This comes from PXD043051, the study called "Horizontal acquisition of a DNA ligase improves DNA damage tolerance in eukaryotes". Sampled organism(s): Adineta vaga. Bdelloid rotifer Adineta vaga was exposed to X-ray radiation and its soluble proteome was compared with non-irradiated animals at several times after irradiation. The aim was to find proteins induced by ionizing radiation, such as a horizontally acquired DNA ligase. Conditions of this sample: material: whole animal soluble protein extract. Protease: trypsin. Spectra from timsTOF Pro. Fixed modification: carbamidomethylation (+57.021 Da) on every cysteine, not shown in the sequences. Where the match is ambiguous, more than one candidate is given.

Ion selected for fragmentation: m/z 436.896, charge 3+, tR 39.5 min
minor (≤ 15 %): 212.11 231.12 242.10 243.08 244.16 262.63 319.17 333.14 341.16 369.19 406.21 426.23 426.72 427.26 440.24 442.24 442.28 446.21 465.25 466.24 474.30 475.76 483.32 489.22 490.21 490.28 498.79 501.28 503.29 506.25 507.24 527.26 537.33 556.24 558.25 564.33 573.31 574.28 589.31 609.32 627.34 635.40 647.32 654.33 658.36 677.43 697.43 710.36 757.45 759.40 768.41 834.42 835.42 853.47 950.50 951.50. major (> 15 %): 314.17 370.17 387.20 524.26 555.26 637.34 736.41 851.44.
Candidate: QMVVDVIHPDR [very strong]
Chemical formula: C56H93N17O17S
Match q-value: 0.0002
Observed mass: 1307.666 Da
Order not shown by the fragments: Q1-V3, P9-R11
Assignments: 242.10 b2-H2O; 243.08 b2-NH3; 262.63 y4 2+; 314.17 int(VVD); 319.17 y5 2+; 341.16 b3-H2O; 369.19 y3-H2O; 370.17 y3-NH3; 387.20 y3; 426.23 y7 2+; 427.26 int(VDVI); 440.24 b4-H2O; 465.25 int(DVIH); 475.76 y8 2+; 506.25 y4-H2O; 507.24 y4-NH3; 524.26 y4; 555.26 b5-H2O; 556.24 b5-NH3; 637.34 y5; 654.33 b6-H2O; 736.41 y6; 768.41 b7-NH3; 834.42 y7-NH3; 851.44 y7; 950.50 y8; 951.50 y8 M+1